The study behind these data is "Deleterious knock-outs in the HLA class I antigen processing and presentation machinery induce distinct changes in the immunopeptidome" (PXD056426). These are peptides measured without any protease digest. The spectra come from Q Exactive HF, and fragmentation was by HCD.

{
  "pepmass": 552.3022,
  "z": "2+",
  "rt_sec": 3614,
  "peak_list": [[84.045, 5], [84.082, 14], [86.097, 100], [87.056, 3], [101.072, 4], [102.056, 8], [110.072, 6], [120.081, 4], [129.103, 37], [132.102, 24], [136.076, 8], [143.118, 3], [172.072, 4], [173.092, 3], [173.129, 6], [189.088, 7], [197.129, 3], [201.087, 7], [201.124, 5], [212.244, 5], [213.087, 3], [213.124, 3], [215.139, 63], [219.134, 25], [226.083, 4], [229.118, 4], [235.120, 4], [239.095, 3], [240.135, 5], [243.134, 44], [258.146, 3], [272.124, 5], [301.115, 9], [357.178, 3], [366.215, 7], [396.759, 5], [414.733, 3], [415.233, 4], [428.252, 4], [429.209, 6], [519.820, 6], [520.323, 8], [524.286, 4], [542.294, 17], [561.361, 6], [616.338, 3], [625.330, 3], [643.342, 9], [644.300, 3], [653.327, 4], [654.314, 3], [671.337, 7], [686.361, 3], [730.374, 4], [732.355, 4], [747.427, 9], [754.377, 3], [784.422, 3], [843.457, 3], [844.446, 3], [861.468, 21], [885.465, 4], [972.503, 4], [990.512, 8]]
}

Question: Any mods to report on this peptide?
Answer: Nope.

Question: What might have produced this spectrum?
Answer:
1. IENGEKITSL, probability 99%

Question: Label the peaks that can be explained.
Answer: {"y1": 132.102, "y2": 219.134, "y5": 561.361, "y7": 747.427, "y8": 861.468, "y9": 990.512, "b2": 243.134, "b3": 357.178, "b6": 671.337, "b7": 784.422, "b8": 885.465, "b9": 972.503, "y2-H2O": 201.124, "y8-H2O": 843.457, "y8-NH3": 844.446, "b6-H2O": 653.327, "b6-NH3": 654.314, "a2": 215.139, "a6": 643.342, "int. NG": 172.072, "int. TS": 189.088, "int. EK-H2O": 240.135, "int. EK": 258.146, "int. ENG": 301.115, "int. GEKI": 428.252, "int. NGEK": 429.209, "imm(E-H2O)": 84.045, "imm(K-NH3)": 84.082, "imm(L/I)": 86.097, "imm(N)": 87.056, "imm(E)": 102.056}

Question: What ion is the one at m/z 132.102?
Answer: m/z 132.102, ion y1, the last residue (L), charge 1+.

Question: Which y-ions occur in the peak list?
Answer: y1, y2, y5, y7, y8 and y9.

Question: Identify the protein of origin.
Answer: Nuclear pore glycoprotein p62 (NUP62, P37198), residues 366 to 375.

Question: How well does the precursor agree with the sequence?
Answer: The error is +2.6 ppm, given a calculated m/z of 552.3008.